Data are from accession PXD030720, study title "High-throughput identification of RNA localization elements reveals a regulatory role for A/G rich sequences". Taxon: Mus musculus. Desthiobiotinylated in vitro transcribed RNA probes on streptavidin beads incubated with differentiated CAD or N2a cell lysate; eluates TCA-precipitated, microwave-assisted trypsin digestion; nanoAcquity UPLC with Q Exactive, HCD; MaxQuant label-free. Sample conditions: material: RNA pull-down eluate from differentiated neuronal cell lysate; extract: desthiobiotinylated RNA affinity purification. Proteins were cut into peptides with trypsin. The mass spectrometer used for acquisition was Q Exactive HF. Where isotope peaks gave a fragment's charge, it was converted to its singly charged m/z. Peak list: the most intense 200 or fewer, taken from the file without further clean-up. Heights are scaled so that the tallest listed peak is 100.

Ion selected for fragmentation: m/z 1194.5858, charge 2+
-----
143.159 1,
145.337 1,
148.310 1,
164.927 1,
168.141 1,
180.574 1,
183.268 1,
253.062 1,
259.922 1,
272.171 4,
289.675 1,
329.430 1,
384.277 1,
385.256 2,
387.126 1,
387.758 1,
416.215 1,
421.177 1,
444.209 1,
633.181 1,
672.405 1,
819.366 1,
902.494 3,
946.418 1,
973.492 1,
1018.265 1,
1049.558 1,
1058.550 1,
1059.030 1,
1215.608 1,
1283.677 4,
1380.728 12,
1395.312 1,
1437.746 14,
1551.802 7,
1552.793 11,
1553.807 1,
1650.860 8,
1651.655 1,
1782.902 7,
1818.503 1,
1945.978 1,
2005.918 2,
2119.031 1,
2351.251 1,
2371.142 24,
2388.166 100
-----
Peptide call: GSEGLYMVNGPPHFTESTVLPR
Assignment confidence: 0.90
Alternative assignments: none in contention
Mods: none
Calculated mass: 2387.1580 Da
Bonds covered: 11 of 21
Protein's organism: Mus musculus
Interpreted peaks:
  272.17 y2
  385.26 y3
  416.22 a5
  444.21 b5
  672.41 y6
  819.37 b8-18
  902.49 y8
  1049.56 y9
  1283.68 y11
  1380.73 y12
  1437.75 y13
  1551.80 y14
  1552.79 y14 isotope
  1553.81 y14 2nd isotope
  1650.86 y15
  2388.17 prec